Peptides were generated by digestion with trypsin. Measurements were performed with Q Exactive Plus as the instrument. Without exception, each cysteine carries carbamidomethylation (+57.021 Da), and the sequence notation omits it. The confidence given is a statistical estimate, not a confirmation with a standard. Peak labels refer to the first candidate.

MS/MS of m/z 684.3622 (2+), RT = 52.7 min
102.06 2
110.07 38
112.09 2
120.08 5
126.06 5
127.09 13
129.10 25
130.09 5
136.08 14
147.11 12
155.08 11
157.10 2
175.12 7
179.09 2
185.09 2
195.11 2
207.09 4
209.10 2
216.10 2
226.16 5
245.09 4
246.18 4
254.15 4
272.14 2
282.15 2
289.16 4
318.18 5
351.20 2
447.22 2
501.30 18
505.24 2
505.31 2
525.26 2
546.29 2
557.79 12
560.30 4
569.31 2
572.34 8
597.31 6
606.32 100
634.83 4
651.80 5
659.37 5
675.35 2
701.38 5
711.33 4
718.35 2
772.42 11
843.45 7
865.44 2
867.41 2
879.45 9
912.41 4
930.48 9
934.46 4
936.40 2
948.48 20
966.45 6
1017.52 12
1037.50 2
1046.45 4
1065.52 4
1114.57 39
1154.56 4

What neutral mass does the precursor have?
In daltons, 1366.710, from (m/z − 1.00728) × 2.

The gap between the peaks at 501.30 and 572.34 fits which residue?
A gap of 71.04 fits alanine (A), residue mass 71.04.

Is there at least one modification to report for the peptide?
No modification to report.

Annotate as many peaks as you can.
147.11 = y1+; 246.18 = y2+; 501.30 = y5+; 572.34 = y6+; 701.38 = y7+; 772.42 = y8+; 843.45 = y9+; 930.48 = y10+; 1017.52 = y11+; 1114.57 = y12+; 557.79 = y12++; 606.32 = y13++; 634.83 = y14++; 157.10 = b2+; 254.15 = b3+; 351.20 = b4+; 867.41 = b10+; 130.09 = y1-NH3+; 597.31 = y13-H2O++; 129.10 = a2+; 226.16 = a3+; 675.35 = p-H2O++; 127.09 = internal GP-CO; 155.08 = internal GP; 185.09 = internal PS; 195.11 = internal PP; 282.15 = internal PPS; 102.06 = E immonium

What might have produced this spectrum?
VGPPSSAAEAPSAVK (confidence 99%)

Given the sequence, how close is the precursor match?
The error is +0.4 ppm, given a calculated m/z of 684.3619.

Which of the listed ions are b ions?
b2, b3, b4 and b10.

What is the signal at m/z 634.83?
What appears at m/z 634.83 is y14++, namely the last 14 residues (GPPSSAAEAPSAVK), charge 2+.